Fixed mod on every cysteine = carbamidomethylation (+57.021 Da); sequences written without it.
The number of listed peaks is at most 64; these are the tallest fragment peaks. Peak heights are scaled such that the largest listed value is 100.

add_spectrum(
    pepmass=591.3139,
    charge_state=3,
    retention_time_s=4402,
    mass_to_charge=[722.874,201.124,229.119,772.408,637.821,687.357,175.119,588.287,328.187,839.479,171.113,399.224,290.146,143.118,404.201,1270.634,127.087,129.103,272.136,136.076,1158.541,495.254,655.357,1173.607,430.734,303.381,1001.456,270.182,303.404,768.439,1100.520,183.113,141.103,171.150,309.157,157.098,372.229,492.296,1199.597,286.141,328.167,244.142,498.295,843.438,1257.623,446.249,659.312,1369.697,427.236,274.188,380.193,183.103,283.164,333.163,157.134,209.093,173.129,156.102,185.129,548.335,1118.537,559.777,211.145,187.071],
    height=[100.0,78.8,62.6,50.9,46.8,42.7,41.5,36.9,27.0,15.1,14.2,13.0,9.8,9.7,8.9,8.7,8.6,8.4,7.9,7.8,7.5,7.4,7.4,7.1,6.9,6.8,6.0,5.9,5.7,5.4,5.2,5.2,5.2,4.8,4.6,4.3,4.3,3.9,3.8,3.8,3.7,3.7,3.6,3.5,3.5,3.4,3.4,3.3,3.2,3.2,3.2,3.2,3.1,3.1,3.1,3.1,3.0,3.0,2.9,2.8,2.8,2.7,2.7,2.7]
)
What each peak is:
175.119 → y1 +R
290.146 → y2 +D
446.249 → y3 +R
430.734 → y7²⁺
495.254 → y8²⁺ +E
1118.537 → y9 +E
559.777 → y9²⁺
588.287 → y10²⁺ +G
637.821 → y11²⁺ +V
687.357 → y12²⁺ +V
722.874 → y13²⁺ +A
772.408 → y14²⁺ +V
229.119 → b2 +DL
328.187 → b3 +V
399.224 → b4 +A
498.295 → b5 +V
272.136 → y2-H2O
659.312 → y5-NH3
843.438 → y7-NH3
1158.541 → y10-NH3
201.124 → a2
129.103 → internal-VG-CO
143.118 → internal-VA-CO
157.098 → internal-VG
157.134 → internal-AL-CO
171.113 → internal-VA
185.129 → internal-AL
187.071 → internal-GE
270.182 → internal-VAV
286.141 → internal-VGE
Top hit: DLVAVVGEEALTERDR (high, 99%)
PTMs: none; Molecular formula: C74H126N22O28; Theoretical neutral mass: 1770.9112 Da; Matched intensity: 78%; Bond coverage: 11 of 15; From protein: A-type ATP synthase subunit B (atpB, Q6LYE6); Organism: Methanococcus maripaludis; Observed mass: 1770.920 Da; Residues whose order the peaks leave open: D1-L2, A10-E13

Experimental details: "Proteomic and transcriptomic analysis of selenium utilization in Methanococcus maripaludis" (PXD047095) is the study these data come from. The sample analysed here came from Methanococcus maripaludis. The study asks which genes and proteins of the methanogenic archaeon Methanococcus maripaludis respond to selenium supply. Five replicate cultures grown with selenite (culture 0) were serially passaged eight times in selenium-free medium (cultures 1 to 8), and the proteome and transcriptome of selenium-adequate and selenium-depleted cells were compared. Selenium sources and putative transporter mutants were further tested with a reporter strain. Sample details: strain: JJ (DSM 2067); genome: CP026606; material: cells; medium: McSe medium. Protease for the digest: trypsin. Precursors were fragmented using HCD; instrument: Q Exactive.